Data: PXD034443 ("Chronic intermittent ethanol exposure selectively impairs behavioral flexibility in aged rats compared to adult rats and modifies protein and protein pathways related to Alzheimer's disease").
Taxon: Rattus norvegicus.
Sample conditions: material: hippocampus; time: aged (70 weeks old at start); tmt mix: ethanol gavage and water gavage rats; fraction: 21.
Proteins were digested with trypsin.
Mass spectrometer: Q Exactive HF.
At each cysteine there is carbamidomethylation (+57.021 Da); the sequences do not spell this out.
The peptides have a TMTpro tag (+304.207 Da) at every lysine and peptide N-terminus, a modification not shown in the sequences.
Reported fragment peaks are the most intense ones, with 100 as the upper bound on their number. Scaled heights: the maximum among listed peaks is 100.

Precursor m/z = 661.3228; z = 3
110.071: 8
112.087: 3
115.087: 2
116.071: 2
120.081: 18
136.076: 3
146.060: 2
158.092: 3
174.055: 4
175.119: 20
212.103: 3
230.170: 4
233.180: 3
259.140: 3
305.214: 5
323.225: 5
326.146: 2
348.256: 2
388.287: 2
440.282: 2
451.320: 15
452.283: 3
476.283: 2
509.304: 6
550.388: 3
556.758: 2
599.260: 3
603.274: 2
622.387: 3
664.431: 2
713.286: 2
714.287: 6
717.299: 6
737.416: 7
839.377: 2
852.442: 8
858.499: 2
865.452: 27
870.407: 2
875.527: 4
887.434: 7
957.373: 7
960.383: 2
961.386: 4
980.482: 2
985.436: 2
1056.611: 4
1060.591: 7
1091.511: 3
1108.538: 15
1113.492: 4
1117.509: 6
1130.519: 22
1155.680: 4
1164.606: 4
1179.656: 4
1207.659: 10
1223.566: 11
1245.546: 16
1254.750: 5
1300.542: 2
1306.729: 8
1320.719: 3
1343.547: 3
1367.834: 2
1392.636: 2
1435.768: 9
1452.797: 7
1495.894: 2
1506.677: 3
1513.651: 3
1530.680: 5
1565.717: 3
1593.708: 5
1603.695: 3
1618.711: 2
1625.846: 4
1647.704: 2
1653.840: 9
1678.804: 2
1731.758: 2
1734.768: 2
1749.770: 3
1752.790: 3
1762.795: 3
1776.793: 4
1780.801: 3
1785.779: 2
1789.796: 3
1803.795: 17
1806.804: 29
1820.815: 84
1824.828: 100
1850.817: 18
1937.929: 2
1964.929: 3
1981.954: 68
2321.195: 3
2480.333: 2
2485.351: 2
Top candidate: FGIDDQDFQNSLTR plus a sodium ion in place of a proton (+21.982 Da), site not determined
Confidence: strong
Could also be: none
Measured neutral mass: 1980.947 Da
Fragment matches: 1981.95 -> parent, 865.45 -> y7, 1130.52 -> y9, 175.12 -> y1, 120.08 -> imm F, 1245.55 -> y10, 852.44 -> b5, 737.42 -> b4, 1117.51 -> b7, 509.30 -> b2, 1530.68 -> y13, 305.21 -> whole tag, 1593.71 -> b11, 1113.49 -> y9-NH3, 1565.72 -> a11, 1506.68 -> b10, 452.28 -> b1, 622.39 -> b3, 1343.55 -> y11-NH3, 158.09 -> y1-NH3, 259.14 -> y2-NH3, 1513.65 -> y13-NH3, 112.09 -> imm R-NH3, 476.28 -> y4, 1392.64 -> b9, 556.76 -> y9-H2O 2+, 985.44 -> y8-NH3